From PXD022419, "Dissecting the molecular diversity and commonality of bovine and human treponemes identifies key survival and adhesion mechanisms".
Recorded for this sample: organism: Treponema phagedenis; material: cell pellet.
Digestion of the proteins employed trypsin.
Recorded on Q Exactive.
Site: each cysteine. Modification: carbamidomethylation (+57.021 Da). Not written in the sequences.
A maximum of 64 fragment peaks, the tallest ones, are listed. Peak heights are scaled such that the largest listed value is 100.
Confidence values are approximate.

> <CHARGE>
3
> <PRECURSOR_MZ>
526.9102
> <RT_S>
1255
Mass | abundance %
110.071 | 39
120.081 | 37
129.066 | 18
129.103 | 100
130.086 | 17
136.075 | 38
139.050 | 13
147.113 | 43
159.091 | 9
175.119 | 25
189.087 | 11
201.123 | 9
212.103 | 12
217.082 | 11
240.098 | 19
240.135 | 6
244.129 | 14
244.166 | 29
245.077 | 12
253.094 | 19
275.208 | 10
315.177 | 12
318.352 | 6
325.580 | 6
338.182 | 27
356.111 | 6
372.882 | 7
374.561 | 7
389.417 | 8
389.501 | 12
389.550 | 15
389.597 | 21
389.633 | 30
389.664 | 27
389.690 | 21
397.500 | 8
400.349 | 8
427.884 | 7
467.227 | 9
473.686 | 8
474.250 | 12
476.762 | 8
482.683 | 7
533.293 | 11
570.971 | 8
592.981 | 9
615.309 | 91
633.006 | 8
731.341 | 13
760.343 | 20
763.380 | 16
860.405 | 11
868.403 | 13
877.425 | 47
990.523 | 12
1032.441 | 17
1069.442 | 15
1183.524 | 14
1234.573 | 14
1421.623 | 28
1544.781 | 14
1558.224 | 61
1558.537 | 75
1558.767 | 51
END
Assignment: AGSEDELNTEEEKK (99%)
Calculated monoisotopic mass: 1577.7057 Da
Error: +2.0 ppm
Backbone bonds with an ion: 7 of 13
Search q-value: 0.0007
From protein: Chaperone protein HtpG (htpG, A0AAE6M825)
Observed mass: 1577.709 Da
Order not fixed by the main ion series: A1-G2, S3-E4, D5-L7, T9-E10
Assignments: 129.066 is b2; 129.103 is y1-H2O; 130.086 is y1-NH3; 147.113 is y1; 275.208 is y2; 533.293 is y4; 763.380 is y6; 860.405 is y7-NH3; 877.425 is y7; 1234.573 is y10